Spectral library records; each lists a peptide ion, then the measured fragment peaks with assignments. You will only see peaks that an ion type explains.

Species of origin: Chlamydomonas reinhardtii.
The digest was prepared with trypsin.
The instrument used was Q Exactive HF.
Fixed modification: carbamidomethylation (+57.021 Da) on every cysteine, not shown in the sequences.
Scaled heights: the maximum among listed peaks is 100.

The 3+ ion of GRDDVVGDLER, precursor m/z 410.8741
(158.092 4) (y1-NH3)
(175.119 22) (y1)
(304.162 7) (y2)
(394.223 5) (y7^2+)
(399.236 9) (y3-H2O)
(417.246 30) (y3)
(444.182 95) (b4)
(515.256 7) (a5)
(532.273 13) (y4)
(543.251 67) (b5)
(589.295 100) (y5)
Match confidence: almost certain, 99%

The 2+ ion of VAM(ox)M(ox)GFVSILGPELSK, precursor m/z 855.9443
(127.086 1) (internal GP-CO)
(129.102 2) (y1-H2O)
(143.117 1) (a2)
(147.113 2) (y1)
(155.081 2) (internal GP)
(171.113 2) (b2)
(234.146 5) (y2)
(284.124 6) (internal GPE)
(295.077 4) (internal M(ox)M(ox))
(318.147 7) (b3)
(347.228 8) (y3)
(573.325 36) (y5)
(605.272 12) (b6-CH4SO)
(612.339 8) (y6-H2O)
(630.345 100) (y6)
(743.425 57) (y7)
(943.542 97) (y9)
(1042.614 69) (y10)
(1246.701 97) (y12)
Match confidence: almost certain, 99%